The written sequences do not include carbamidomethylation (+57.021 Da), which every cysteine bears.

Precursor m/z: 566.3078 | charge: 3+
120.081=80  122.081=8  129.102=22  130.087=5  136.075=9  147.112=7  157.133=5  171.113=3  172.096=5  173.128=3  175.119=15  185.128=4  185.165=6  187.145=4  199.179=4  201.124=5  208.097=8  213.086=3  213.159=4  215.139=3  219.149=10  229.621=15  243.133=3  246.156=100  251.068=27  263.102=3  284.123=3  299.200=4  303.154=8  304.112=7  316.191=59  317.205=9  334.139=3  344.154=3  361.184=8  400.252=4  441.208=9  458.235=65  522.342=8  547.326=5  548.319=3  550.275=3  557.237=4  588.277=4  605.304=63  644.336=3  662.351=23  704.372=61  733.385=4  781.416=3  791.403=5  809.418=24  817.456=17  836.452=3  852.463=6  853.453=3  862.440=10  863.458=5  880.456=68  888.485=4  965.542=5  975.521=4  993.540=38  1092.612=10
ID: KGTIFDFAIVFPDAR, confident
Theoretical neutral mass: 1695.8984 Da | Cleavages seen: 11 of 14 | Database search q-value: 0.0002 | Source protein: 18 kDa Sin3-associated polypeptide (pdam_00013330, A0A3M6UPB1) | Residues: 104-118 | Measured neutral mass: 1695.902 Da | Stretches of unproven order: K1-I4
Peak assignments:
- 120.08: F immonium
- 157.13: AI-CO internal
- 175.12: y(1)
- 185.13: AI internal
- 185.17: IV-CO internal
- 187.15: TI-CO internal
- 213.09: PD internal
- 213.16: IV internal
- 215.14: TI internal
- 229.62: y(4)^2
- 246.16: y(2)
- 263.10: FD internal
- 284.12: PDA internal
- 303.15: y(5)^2
- 334.14: DFA internal
- 344.15: y(3)-NH3
- 361.18: y(3)
- 400.25: b(4)
- 441.21: y(4)-NH3
- 458.24: y(4)
- 547.33: b(5)
- 588.28: y(5)-NH3
- 605.30: y(5)
- 644.34: b(6)-H2O
- 662.35: b(6)
- 704.37: y(6)
- 791.40: b(7)-H2O
- 809.42: b(7)
- 817.46: y(7)
- 852.46: a(8)
- 862.44: b(8)-H2O
- 880.46: b(8)
- 888.49: y(8)
- 965.54: a(9)
- 975.52: b(9)-H2O
- 993.54: b(9)
- 1092.61: b(10)

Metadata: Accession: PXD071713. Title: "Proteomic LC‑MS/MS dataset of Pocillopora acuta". The sample was prepared from Pocillopora acuta. Recorded for this sample: material: whole larvae (pool of 10); time: planula larva. The peptides come from proteins digested with trypsin. MS/MS on Q Exactive HF, fragmentation by HCD.